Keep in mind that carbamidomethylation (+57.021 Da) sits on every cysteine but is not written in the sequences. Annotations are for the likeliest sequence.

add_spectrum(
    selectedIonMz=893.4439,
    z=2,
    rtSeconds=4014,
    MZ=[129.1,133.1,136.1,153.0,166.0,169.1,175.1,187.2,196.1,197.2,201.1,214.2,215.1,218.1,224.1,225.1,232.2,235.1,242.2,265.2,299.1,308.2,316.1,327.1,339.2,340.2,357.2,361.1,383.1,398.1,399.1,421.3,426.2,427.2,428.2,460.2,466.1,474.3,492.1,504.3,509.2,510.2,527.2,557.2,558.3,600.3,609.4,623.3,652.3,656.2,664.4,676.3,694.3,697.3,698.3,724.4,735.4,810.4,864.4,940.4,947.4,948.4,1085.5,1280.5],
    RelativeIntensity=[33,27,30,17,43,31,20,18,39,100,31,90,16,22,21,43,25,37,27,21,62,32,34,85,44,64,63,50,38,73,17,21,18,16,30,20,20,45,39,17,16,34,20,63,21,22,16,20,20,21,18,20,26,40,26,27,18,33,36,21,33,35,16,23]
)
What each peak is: 166.0 = y1, 214.2 = a2, 224.1 = b2-H2O, 225.1 = b2-NH3, 242.2 = b2, 265.2 = y2, 339.2 = b3-H2O, 340.2 = b3-NH3, 357.2 = b3, 426.2 = b4-H2O, 527.2 = b5-H2O, 697.3 = b7-H2O, 724.4 = y6, 810.4 = b8-H2O, 940.4 = y8-H2O
Suggested sequence: QLDSTIGIHPVCAEVF
Estimated probability: 0.90
Also possible: none close
PTMs: only the fixed ones | Formula: C79H124N20O25S | Monoisotopic mass: 1784.8767 Da | Error: -1.9 ppm | Share of listed intensity explained: 27% | Bond coverage: 5 of 15 | Protein: Thioredoxin reductase 1, cytoplasmic (TXNRD1, Q16881) | Position in protein: 614-629 | Precursor neutral mass: 1784.873 Da | Termini: one end was not made by the enzyme | Order not shown by the fragments: Q1-L2, S4-P10, V11-E14

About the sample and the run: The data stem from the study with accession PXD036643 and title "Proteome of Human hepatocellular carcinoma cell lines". Sample source (organism): Homo sapiens. Cells lysed in T-PER with sonication, FASP trypsin digestion, high-pH reversed-phase tip fractionation into six fractions; nanoLC C18 80-min gradient on Orbitrap Fusion Lumos, DDA with HCD and ion-trap MS2. Conditions of this sample: run type: fraction series; strain: HCCLM3; material: cultured cells; health: hepatocellular carcinoma; medium: DMEM with 10% fetal bovine serum; extract: whole-cell lysate tryptic peptides, high-pH reversed-phase fractionated; fraction: 4. The digesting enzyme was trypsin. Fragmentation was done with HCD. Fragments were measured at unit resolution, so match them within 0.5 m/z.